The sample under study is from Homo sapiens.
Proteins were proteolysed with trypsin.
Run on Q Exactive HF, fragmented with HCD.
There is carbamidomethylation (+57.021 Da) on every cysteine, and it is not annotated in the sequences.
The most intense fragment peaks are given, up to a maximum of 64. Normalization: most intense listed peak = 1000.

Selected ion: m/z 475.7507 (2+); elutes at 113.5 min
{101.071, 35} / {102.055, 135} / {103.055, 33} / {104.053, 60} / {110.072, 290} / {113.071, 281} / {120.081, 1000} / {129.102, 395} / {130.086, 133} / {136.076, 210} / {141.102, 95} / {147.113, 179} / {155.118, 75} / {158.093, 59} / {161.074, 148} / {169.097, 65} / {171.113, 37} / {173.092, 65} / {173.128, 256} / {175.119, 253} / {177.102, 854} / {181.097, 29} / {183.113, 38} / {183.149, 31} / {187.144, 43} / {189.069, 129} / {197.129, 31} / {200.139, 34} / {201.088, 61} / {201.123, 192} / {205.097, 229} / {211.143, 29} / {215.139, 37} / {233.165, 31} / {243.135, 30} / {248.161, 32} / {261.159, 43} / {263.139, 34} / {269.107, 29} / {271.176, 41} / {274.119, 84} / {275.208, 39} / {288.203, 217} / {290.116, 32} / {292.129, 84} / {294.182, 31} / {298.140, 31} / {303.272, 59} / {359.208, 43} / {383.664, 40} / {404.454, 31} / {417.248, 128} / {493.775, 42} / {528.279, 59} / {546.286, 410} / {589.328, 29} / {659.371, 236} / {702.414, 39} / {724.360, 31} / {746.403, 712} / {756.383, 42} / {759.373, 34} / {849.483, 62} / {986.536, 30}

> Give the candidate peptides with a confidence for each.
GFSLEELR
Estimated probability: 99%

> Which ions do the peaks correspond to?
[(102.06, "imm(E)"), (120.08, "imm(F)"), (158.09, "y1-NH3"), (173.13, "SL-CO internal"), (175.12, "y1"), (177.10, "a2"), (183.11, "SL-H2O internal"), (201.12, "SL internal"), (205.10, "b2"), (215.14, "LE-CO internal"), (243.14, "LE internal"), (271.18, "y2-NH3"), (274.12, "b3-H2O"), (288.20, "y2"), (292.13, "b3"), (417.25, "y3"), (528.28, "y4-H2O"), (546.29, "y4"), (659.37, "y5"), (746.40, "y6")]
Probable second peptide in the scan: GMTPAEAEMHFLENAKK (4+, m/z 476.73): y1 147.11, b2 189.07, y2 275.21, b3 290.12, y5 589.33, y6 702.41, y7 849.48, y8 986.54